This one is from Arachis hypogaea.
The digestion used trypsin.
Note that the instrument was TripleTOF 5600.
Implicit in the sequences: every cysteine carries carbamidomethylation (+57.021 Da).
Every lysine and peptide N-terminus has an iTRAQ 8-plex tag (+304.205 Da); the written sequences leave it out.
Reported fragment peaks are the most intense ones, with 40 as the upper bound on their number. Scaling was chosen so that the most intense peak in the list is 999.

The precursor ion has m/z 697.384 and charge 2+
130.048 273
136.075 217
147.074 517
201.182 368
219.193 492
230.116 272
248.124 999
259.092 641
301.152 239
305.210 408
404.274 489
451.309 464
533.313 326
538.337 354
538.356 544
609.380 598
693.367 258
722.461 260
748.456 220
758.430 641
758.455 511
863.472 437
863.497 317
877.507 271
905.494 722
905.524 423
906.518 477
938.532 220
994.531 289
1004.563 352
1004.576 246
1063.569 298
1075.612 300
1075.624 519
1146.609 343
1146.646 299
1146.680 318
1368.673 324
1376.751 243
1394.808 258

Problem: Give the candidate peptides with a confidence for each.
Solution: VEGPAFVAATQ (confident, 99%)

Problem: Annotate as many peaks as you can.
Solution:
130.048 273 y(1)-NH3
136.075 217 ?
147.074 517 y(1)
201.182 368 ?
219.193 492 ?
230.116 272 y(2)-H2O
248.124 999 y(2)
259.092 641 ?
301.152 239 y(3)-H2O
305.210 408 intact tag
404.274 489 b(1)
451.309 464 ?
533.313 326 ?
538.337 354 ?
538.356 544 ?
609.380 598 ?
693.367 258 ?
722.461 260 ?
748.456 220 ?
758.430 641 b(5)
758.455 511 ?
863.472 437 ?
863.497 317 ?
877.507 271 a(6)
905.494 722 b(6)
905.524 423 ?
906.518 477 ?
938.532 220 ?
994.531 289 ?
1004.563 352 ?
1004.576 246 b(7)
1063.569 298 ?
1075.612 300 b(8)
1075.624 519 ?
1146.609 343 ?
1146.646 299 b(9)
1146.680 318 ?
1368.673 324 ?
1376.751 243 ?
1394.808 258 ?

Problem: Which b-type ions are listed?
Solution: b1, b5, b6, b7, b8 and b9.

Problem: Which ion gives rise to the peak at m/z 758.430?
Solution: The peak at m/z 758.430 belongs to b(5), i.e. the first 5 residues (VEGPA), charge 1+.

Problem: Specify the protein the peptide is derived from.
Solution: DUF3700 domain-containing protein (Ahy_B01g055867, A0A445AXB7), residues 226 to 236.